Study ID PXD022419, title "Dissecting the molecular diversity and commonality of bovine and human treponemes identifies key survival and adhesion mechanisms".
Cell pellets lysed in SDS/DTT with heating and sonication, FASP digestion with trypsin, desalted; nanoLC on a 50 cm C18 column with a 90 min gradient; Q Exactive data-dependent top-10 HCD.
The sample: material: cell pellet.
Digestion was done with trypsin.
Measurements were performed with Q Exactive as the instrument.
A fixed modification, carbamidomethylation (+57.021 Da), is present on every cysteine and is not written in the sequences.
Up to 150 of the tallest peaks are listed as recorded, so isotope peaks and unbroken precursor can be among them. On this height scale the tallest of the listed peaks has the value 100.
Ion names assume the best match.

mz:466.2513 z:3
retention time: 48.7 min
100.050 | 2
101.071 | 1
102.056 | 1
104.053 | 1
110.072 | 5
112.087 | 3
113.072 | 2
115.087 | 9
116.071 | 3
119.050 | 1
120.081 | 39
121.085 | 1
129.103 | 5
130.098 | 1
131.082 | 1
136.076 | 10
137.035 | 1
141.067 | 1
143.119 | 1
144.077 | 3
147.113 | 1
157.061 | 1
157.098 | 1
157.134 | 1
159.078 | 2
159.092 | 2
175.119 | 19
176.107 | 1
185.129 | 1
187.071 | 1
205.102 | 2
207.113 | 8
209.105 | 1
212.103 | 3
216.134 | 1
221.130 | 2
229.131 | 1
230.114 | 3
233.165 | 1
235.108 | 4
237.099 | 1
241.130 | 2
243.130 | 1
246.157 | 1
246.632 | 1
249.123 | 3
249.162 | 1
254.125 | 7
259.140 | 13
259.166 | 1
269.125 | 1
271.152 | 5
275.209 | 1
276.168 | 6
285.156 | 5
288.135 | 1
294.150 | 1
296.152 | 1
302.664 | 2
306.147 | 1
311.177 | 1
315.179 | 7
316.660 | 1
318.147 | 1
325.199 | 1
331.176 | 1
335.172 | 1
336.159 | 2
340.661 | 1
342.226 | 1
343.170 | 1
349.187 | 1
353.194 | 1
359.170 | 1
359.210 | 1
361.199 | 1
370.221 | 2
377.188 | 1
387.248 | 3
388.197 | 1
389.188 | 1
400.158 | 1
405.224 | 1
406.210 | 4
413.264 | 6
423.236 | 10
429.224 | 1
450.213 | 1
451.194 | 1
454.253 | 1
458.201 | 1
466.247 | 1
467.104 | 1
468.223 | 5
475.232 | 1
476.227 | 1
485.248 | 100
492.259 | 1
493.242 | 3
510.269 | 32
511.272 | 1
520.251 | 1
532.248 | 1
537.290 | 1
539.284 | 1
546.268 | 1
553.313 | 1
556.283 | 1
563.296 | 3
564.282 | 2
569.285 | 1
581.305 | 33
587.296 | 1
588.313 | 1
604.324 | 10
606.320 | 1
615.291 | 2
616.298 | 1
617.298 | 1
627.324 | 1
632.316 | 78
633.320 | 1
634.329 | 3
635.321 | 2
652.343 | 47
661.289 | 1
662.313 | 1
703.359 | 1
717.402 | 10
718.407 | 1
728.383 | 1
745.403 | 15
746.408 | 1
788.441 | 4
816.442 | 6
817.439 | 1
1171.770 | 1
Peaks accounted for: 175.12 -> y1; 276.17 -> y2; 423.24 -> y3; 510.27 -> y4; 581.31 -> y5; 652.34 -> y6; 271.15 -> b2; 370.22 -> b3; 485.25 -> b4; 243.13 -> b4 2+; 632.32 -> b5; 316.66 -> b5 2+; 745.40 -> b6; 816.44 -> b7; 259.14 -> y2-NH3; 405.22 -> y3-H2O; 406.21 -> y3-NH3; 492.26 -> y4-H2O; 493.24 -> y4-NH3; 246.63 -> y4-H2O 2+; 563.30 -> y5-H2O; 564.28 -> y5-NH3; 634.33 -> y6-H2O; 635.32 -> y6-NH3; 254.13 -> b2-NH3; 353.19 -> b3-NH3; 468.22 -> b4-NH3; 615.29 -> b5-NH3; 342.23 -> a3; 604.32 -> a5; 717.40 -> a6; 788.44 -> a7; 466.25 -> prec 3+; 131.08 -> int(AS-CO); 141.07 -> int(AS-H2O); 157.13 -> int(IA-CO); 159.08 -> int(AS); 185.13 -> int(IA); 207.11 -> int(SF-CO); 212.10 -> int(AAS-H2O); 221.13 -> int(FT-CO); 230.11 -> int(AAS); 235.11 -> int(SF); 249.12 -> int(FT); 288.14 -> int(ASF-H2O); 306.15 -> int(ASF); 318.15 -> int(SFT-H2O); 336.16 -> int(SFT); 112.09 -> R-NH3 immonium; 120.08 -> F immonium; 121.09 -> F immonium 13C; 511.27 -> y4 13C; 616.30 -> b5-NH3 13C; 633.32 -> b5 13C; 718.41 -> a6 13C; 746.41 -> b6 13C; 817.44 -> b7 13C
First choice: NRVDFIAASFTR, 0.99
Modifications: none | Theoretical neutral mass: 1395.7259 Da | Precursor error: +4.4 ppm | Intensity explained: 83% | Cleavages seen: 10 of 11 | Precursor neutral mass: 1395.732 Da | Order taken from the database: N1-R2